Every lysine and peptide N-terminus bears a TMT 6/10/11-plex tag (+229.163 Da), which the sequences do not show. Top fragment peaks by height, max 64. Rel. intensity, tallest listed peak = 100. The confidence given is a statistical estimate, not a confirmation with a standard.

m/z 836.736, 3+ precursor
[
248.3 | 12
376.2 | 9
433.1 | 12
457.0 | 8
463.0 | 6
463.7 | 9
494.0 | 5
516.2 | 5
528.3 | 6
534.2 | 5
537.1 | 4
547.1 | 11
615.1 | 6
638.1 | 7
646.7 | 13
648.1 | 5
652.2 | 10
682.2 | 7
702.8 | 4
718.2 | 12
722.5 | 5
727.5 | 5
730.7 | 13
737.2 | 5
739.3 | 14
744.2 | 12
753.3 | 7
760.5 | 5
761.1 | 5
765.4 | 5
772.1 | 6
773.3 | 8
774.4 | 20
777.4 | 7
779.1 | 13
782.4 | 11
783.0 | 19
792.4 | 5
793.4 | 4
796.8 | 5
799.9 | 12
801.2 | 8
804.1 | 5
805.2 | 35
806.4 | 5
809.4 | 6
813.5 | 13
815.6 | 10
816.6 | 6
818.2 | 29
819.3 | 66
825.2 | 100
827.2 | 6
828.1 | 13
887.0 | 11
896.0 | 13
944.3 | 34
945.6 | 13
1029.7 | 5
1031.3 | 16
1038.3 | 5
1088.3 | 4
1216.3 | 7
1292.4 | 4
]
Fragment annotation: 376.2 is y1 +K, 433.1 is y2 +G, 547.1 is y3 +N, 718.2 is y5 +GN, 1292.4 is y11, 646.7 is y11++, 739.3 is y13++ +GQ, 783.0 is y14++ +S, 744.2 is b6, 944.3 is b8 +TV, 1031.3 is b9 +S, 1088.3 is b10 +G, 1216.3 is b11 +Q, 652.2 is b12++ +S, 896.0 is b17++, 1038.3 is b20++ +GNN, 827.2 is b7-H2O, 887.0 is b17-H2O++, 730.7 is y13-NH3++ or y13-H2O++
Peptide matches:
1. GPSGTDTVSGQSNSGNN(deam)GNNGK, probability 0.55
2. GPSGTDTVSGQSN(deam)SGNNGNNGK, probability 0.25
3. GPSGTDTVSGQSNSGN(deam)NGNNGK, probability 0.05
4. something else, probability 0.15
The peaks do not settle the modification site.
Protein match: Trinucleotide repeat-containing gene 6B protein (TNRC6B, Q9UPQ9); Taxon: Homo sapiens; Precursor neutral mass: 2507.186 Da

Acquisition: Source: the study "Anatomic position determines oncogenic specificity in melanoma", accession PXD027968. The sample is from Homo sapiens. The sample was digested using trypsin. Spectra were acquired by CID fragmentation; the instrument was Orbitrap Fusion Lumos. Low-resolution MS/MS; allow 0.5 m/z on fragment masses.